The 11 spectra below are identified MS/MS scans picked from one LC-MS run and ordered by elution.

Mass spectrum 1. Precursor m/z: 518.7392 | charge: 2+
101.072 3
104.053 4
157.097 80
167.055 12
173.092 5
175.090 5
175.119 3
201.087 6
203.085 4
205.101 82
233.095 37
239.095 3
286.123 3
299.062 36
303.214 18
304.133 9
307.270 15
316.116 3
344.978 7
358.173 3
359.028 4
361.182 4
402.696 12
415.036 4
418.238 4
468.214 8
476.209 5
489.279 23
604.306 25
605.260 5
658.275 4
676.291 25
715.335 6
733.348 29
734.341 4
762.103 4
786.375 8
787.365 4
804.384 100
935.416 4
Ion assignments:
104.053: immonium M
173.092: int AE-28
175.090: int MA-28
201.087: int AE
203.085: int MA
205.101: a2
233.095: b2
286.123: b3-18
303.214: y2
304.133: b3
316.116: int AED
358.173: y6-18^2+
402.696: y7^2+
418.238: y3
468.214: y8^2+
489.279: y4
604.306: y5
715.335: y6-18
733.348: y6
786.375: y7-18
787.365: y7-17
804.384: y7
ID: TMAEDADRK (99%)
Mods: none; Intensity explained: 64%

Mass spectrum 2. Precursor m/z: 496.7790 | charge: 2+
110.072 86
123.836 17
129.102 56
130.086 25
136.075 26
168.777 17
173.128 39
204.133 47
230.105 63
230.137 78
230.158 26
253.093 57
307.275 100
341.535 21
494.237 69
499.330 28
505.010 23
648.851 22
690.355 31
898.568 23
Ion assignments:
110.072: immonium H
129.102: y1-18
130.086: y1-17
204.133: y2
253.093: b2
494.237: b5
499.330: y5
690.355: b7
ID: HDLGAPVVGK (90%)
Mods: none; Intensity explained: 47%

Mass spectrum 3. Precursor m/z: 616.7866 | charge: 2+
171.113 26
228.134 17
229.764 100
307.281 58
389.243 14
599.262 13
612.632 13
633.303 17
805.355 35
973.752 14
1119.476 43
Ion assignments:
171.113: b2
228.134: b3
389.243: y3
633.303: y5
805.355: y7
1119.476: y11
ID: IGGAEGDDELEK (99%)
Mods: none; Intensity explained: 43%

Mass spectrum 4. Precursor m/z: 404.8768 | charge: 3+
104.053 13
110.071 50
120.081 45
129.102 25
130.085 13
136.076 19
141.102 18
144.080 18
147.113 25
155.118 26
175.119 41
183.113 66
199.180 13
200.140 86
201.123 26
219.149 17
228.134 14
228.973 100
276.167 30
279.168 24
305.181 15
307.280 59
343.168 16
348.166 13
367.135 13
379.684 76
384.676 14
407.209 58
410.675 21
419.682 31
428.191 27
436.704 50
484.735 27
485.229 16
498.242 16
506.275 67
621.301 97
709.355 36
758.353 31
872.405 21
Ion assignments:
104.053: immonium M
110.071: immonium H
175.119: y1
200.140: a2
228.134: b2
276.167: y2
367.135: int NHD
379.684: y6^2+
407.209: y3
428.191: y7-17^2+
436.704: y7^2+
484.735: y8-17^2+
506.275: y4
621.301: y5
872.405: y7
ID: NLINHDVMTR (99%)
Mods: none; Intensity explained: 49%

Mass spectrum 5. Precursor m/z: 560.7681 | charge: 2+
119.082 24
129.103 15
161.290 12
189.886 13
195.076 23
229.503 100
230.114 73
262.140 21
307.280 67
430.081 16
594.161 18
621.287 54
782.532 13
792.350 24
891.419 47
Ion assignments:
129.103: y1-18
230.114: b2
262.140: y2
621.287: y5
792.350: y7
891.419: y8
ID: TQVGNPFDDK (90%)
Mods: none; Intensity explained: 45%

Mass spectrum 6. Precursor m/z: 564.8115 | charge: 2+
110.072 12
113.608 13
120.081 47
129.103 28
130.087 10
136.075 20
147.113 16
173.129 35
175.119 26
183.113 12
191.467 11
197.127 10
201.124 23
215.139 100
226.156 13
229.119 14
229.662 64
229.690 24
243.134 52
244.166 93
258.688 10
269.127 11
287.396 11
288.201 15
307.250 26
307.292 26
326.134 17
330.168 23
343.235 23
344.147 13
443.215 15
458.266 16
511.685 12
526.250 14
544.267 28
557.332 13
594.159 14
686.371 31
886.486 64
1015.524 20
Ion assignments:
129.103: y1-18
130.087: y1-17
147.113: y1
173.129: int TV-28
183.113: int TV-18
197.127: int VP
201.124: int TV
215.139: a2
226.156: y2-18
229.119: int VE
243.134: b2
244.166: y2
326.134: int EVD-18
330.168: int ETV
343.235: y3
344.147: int EVD
443.215: int VEVD
458.266: y4
557.332: y5
686.371: y6
886.486: y8
1015.524: y9
ID: IETVEVDVPK (99%)
Mods: none; Intensity explained: 62%

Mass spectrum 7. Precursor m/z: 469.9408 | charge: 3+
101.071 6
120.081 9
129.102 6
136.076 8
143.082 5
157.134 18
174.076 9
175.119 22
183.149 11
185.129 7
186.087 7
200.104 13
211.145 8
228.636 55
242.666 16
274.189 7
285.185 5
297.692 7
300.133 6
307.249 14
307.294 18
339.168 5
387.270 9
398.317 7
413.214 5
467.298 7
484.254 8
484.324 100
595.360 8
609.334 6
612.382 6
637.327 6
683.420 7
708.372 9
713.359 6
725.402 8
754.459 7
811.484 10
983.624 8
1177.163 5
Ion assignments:
101.071: immonium Q
143.082: int AA
157.134: a2
175.119: y1
183.149: int PI-28
185.129: b2
186.087: int GQ
200.104: int AQ
211.145: int PI
242.666: y4^2+
274.189: y2
300.133: int GQN
387.270: y3
413.214: int LGQN
467.298: y4-17
484.254: b5
484.324: y4
595.360: y5-17
612.382: y5
637.327: b7-17
683.420: y6
708.372: b8-17
725.402: b8
754.459: y7
811.484: y8
ID: ALGQNLGAAQPIVR (99%)
Mods: none; Intensity explained: 65%

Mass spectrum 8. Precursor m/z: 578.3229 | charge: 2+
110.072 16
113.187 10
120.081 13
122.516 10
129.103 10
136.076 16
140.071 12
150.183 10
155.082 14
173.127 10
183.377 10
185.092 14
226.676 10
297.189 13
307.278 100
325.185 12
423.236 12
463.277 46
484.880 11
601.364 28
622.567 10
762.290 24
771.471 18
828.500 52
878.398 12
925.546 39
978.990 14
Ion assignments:
325.185: int PGGL
463.277: y9^2+
601.364: y5
771.471: y7
828.500: y8
925.546: y9
ID: ETPGGLVEVVR (90%)
Mods: none; Intensity explained: 36%

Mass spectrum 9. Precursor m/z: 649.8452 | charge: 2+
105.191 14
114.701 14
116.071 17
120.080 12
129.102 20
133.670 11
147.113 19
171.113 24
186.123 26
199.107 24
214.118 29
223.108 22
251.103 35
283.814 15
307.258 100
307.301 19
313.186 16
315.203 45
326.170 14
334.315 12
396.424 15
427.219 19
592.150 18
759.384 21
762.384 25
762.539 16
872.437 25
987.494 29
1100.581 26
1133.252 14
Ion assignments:
129.102: y1-18
147.113: y1
171.113: a2
199.107: b2
315.203: y3
326.170: int PLD
427.219: b4
759.384: y7
987.494: y9
1100.581: y10
ID: TPLDISEVEPAK (99%)
Mods: none; Intensity explained: 35%

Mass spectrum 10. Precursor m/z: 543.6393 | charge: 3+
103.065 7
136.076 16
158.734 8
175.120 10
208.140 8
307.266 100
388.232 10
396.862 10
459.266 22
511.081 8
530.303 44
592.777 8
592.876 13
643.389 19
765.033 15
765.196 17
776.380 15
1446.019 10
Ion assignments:
136.076: immonium Y
175.120: y1
388.232: y3
459.266: y4
530.303: y5
643.389: y6
776.380: b6
ID: LLEQEYPLLAAVNR (90%)
Mods: none; Intensity explained: 40%

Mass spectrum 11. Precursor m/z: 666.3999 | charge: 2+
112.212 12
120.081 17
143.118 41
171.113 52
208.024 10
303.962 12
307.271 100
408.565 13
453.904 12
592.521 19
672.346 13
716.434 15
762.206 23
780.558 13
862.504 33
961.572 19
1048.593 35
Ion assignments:
120.081: immonium F
143.118: a2
171.113: b2
862.504: y7
961.572: y8
1048.593: y9
ID: AVLSVFQLDLVK (90%)
Mods: none; Intensity explained: 45%

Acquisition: Species sampled: Ixodes ricinus. Sample conditions: material: whole tick protein extract (pooled ticks). The peptides result from digestion with trypsin. Measured on Q Exactive HF (HCD).